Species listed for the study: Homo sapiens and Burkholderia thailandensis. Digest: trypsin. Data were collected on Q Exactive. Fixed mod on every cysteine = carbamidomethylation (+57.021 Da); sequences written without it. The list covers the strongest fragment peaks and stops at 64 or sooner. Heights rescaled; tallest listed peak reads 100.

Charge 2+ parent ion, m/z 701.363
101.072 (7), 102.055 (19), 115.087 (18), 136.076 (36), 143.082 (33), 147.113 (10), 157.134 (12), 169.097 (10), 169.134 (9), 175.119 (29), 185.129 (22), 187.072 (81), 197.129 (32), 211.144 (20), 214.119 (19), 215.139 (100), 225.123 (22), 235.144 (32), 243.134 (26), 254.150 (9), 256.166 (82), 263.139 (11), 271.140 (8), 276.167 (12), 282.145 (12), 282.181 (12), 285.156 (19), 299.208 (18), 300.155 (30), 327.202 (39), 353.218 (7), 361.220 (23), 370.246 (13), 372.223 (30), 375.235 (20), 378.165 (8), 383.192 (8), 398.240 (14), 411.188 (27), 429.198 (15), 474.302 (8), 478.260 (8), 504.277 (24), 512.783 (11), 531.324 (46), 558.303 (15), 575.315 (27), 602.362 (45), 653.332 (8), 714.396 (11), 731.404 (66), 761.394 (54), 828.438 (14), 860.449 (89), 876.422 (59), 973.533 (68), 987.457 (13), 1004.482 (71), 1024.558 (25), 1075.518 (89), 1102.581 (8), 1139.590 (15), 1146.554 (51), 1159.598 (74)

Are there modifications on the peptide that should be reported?
No, there is none to report.

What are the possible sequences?
#1 AALAAQDWAEVTR (confidence 99%)

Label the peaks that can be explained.
y1 175.119; y2 276.167; y3 375.235; y4 504.277; y5 575.315; y6 761.394; y7 876.422; y8 1004.482; y9 1075.518; y10 1146.554; b2 143.082; b3 256.166; b4 327.202; b5 398.240; y8-NH3 987.457; a2 115.087; a4 299.208; a5 370.246; AAQ internal 271.140; AEV-H2O internal 282.145; AEV internal 300.155; imm Q 101.072; imm E 102.055

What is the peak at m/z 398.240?
For m/z 398.240, the assignment is b5: the first 5 residues (AALAA), charge 1+.

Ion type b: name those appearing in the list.
b2, b3, b4 and b5.

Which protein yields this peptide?
2-dehydro-3-deoxy-phosphogluconate aldolase (eda, A0AAW9CT32, Burkholderia thailandensis), residues 186 to 198.

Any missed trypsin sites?
Count: 0.